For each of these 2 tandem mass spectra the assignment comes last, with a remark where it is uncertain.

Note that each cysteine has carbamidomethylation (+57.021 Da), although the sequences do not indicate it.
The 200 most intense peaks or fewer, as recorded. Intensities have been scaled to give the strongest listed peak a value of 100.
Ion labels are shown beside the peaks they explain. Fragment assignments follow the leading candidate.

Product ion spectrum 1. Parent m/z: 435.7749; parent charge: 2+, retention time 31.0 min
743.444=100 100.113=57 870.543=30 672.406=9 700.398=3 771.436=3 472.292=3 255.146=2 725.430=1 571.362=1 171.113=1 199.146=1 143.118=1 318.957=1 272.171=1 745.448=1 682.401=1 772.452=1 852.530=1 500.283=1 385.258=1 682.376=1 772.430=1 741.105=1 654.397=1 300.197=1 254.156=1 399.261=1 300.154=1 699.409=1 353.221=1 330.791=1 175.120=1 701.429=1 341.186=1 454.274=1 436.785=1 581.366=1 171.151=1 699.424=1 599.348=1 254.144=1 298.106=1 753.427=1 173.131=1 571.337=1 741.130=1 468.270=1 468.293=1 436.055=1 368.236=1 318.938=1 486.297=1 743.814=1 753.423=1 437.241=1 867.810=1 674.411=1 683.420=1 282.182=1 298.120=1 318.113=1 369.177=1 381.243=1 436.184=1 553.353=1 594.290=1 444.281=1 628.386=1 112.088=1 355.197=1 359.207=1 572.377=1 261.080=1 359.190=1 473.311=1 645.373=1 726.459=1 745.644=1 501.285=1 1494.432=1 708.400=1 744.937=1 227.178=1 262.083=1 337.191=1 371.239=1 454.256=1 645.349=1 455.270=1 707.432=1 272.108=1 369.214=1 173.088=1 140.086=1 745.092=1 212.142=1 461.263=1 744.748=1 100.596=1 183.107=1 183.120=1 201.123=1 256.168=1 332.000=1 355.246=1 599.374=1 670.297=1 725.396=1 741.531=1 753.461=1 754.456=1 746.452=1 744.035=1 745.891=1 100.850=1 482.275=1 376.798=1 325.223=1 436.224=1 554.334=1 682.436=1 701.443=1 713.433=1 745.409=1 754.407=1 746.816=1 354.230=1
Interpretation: unassigned

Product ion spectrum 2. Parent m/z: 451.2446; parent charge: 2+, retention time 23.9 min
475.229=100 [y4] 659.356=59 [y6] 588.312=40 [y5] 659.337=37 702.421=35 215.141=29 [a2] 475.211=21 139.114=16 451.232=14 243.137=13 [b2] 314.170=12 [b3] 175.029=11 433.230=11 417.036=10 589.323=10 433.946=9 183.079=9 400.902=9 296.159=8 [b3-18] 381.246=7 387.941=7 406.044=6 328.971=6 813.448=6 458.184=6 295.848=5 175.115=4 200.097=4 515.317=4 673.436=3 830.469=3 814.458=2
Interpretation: ELALGQDR, probability 45%

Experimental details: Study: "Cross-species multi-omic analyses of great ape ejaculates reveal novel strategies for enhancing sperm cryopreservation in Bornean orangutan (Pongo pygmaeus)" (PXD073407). The study's record names Pan troglodytes and Pongo pygmaeus. The protease used was trypsin. Data were collected on Orbitrap Fusion.